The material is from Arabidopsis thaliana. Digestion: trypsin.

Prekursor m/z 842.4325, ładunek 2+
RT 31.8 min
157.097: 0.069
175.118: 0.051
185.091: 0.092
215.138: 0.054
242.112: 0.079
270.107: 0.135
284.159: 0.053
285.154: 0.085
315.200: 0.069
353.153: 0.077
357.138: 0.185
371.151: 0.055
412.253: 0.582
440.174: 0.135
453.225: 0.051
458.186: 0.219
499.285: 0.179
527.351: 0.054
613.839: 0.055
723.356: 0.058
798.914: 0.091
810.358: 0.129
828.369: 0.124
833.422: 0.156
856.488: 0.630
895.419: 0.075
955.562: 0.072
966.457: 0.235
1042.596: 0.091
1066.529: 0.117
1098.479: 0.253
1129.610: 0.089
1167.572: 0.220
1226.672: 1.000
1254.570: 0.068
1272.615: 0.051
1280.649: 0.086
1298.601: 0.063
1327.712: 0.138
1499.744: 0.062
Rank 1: SPGDTPSSVPLFSPPAK (confidence 99%)
Modified residues: none
Elemental formula: C76H118N18O25
Mass error: -0.7 ppm
Share of listed intensity explained: 76%
Bond coverage: 12 of 16
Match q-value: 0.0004
Precursor neutral mass: 1682.850 Da
Assignments: 315.200 (y3) | 412.253 (y4) | 499.285 (y5) | 856.488 (y8) | 955.562 (y9) | 1042.596 (y10) | 1129.610 (y11) | 1226.672 (y12) | 613.839 (y12^2) | 1327.712 (y13) | 798.914 (y16^2) | 185.091 (b2) | 242.112 (b3) | 357.138 (b4) | 458.186 (b5) | 828.369 (b9) | 1272.615 (b13) | 440.174 (b5-18) | 810.358 (b9-18) | 1167.572 (b12-18) | 157.097 (a2) | 833.422 (p-18^2) | 270.107 (internal-PGD) | 284.159 (internal-SVP)